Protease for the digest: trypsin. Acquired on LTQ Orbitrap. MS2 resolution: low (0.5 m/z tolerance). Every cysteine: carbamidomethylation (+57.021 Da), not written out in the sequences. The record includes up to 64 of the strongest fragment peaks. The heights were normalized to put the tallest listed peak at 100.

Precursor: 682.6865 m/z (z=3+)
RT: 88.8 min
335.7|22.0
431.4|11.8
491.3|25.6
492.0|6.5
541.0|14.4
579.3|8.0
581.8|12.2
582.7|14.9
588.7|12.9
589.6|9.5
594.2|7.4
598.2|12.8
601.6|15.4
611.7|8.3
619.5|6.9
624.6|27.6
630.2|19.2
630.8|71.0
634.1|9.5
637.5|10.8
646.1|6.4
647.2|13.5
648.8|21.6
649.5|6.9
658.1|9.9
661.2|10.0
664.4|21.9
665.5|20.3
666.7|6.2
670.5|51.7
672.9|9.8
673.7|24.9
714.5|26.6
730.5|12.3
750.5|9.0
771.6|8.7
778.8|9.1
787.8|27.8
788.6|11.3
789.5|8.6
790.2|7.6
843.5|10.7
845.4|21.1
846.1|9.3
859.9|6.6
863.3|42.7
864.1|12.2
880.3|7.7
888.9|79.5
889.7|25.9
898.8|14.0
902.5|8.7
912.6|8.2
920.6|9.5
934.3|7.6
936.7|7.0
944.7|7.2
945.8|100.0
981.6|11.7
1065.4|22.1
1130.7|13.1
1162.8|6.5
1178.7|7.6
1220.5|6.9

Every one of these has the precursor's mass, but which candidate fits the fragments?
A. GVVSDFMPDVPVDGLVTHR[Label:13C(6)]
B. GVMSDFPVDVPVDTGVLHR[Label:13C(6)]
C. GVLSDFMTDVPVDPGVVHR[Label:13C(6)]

C

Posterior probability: 0.99
Fragment matches:
* 670.5 = y6+
* 335.7 = y6++
* 981.6 = y9+
* 491.3 = y9++
* 541.0 = y10++
* 598.2 = y11++
* 648.8 = y12++
* 714.5 = y13++
* 845.4 = y15++
* 888.9 = y16++
* 945.8 = y17++
* 630.8 = y17+++
* 619.5 = b6+
* 750.5 = b7+
* 1065.4 = b10+
* 1162.8 = b11+
* 581.8 = b11++
* 1178.7 = y11-NH3+
* 936.7 = y17-H2O++